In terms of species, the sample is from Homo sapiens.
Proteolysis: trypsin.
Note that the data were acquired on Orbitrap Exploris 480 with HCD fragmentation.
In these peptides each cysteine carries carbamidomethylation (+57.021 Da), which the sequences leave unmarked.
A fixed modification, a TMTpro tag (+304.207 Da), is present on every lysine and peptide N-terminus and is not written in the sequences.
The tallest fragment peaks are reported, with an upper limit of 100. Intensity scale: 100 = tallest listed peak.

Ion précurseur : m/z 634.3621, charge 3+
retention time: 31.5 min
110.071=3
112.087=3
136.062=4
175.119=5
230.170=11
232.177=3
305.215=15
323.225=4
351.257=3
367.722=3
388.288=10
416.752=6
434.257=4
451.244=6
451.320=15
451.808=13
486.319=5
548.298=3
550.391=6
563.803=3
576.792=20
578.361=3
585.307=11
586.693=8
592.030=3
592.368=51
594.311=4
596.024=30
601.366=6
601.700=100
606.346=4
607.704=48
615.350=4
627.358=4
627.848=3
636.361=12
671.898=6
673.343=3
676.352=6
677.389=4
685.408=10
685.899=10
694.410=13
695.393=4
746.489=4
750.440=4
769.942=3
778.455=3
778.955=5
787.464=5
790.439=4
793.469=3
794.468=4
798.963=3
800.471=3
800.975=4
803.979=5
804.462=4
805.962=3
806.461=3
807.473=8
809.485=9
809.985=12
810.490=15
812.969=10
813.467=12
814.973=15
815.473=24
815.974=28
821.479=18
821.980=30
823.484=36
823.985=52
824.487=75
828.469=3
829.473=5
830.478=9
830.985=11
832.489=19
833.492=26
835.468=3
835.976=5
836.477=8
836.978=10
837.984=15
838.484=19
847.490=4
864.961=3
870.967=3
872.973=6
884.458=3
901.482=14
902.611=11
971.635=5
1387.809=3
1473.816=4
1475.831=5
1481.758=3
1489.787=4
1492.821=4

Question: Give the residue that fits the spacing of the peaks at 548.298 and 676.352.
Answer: A gap of 128.054 fits glutamine (Q), residue mass 128.059.

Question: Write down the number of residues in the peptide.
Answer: Number of residues: 10.

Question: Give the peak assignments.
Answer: [(451.320, "y1"), (550.391, "y2"), (902.611, "y5"), (451.808, "y5++"), (677.389, "y8++"), (434.257, "b1"), (548.298, "b2"), (676.352, "b3"), (971.635, "y6-H3PO4"), (486.319, "y6-H3PO4++"), (901.482, "b5-H3PO4"), (451.244, "b5-H3PO4++"), (627.358, "b8-H3PO4++"), (601.700, "p-H3PO4+++"), (112.087, "imm(R-NH3)"), (305.215, "intact tag")]

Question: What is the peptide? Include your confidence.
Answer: ENQRS(+79.97)PVRVK (near certain, 99%)